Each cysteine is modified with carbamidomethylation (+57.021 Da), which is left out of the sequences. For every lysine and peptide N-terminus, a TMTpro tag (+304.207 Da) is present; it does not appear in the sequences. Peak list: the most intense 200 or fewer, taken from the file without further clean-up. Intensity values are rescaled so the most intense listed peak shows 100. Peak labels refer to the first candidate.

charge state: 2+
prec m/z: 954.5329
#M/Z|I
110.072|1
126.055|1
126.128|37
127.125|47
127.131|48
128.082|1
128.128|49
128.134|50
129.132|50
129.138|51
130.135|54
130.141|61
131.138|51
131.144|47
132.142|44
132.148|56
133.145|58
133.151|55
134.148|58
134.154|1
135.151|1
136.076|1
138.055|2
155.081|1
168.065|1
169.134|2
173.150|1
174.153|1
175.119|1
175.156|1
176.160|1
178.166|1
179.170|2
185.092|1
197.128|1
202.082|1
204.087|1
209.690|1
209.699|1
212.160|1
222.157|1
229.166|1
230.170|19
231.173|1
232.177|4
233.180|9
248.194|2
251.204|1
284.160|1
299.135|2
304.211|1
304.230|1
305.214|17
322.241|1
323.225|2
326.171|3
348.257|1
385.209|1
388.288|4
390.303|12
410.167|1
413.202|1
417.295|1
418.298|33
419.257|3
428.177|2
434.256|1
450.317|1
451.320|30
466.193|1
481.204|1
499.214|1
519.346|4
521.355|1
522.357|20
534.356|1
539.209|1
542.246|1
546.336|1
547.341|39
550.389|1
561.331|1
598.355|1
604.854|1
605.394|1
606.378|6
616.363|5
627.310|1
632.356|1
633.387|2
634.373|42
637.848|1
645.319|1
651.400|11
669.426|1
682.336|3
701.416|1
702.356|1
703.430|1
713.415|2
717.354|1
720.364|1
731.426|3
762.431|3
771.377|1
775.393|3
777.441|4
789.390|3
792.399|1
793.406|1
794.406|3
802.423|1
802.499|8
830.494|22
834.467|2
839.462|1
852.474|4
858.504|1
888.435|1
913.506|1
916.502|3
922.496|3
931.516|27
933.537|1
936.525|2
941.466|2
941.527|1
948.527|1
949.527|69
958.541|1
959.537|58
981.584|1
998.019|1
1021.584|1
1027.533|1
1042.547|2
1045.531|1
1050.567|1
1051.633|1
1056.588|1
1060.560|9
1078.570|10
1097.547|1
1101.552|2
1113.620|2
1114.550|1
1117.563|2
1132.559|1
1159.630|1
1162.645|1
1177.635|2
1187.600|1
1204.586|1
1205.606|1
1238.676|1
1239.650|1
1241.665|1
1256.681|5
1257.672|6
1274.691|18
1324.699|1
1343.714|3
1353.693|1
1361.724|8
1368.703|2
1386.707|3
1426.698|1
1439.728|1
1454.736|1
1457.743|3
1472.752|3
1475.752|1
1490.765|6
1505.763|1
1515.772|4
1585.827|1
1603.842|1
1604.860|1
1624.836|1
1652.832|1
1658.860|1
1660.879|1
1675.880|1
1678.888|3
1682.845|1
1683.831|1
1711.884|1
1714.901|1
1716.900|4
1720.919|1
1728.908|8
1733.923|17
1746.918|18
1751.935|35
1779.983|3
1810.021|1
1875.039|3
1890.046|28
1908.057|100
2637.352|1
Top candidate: not identified
Neutral mass: 1907.051 Da

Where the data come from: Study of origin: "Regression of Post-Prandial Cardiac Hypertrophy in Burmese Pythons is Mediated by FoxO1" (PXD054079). Species: Python bivittatus. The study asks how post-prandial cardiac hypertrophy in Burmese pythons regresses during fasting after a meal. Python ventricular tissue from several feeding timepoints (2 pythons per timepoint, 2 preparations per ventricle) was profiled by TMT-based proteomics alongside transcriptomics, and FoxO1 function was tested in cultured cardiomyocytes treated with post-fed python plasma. Experimental condition: material: heart ventricle tissue; mixed: pooled feeding timepoints (TMT multiplex). Peptides were generated by digestion with trypsin. Instrument | Q Exactive HF-X. Fragment m/z values are singly charged equivalents where a charge could be assigned, and as recorded otherwise.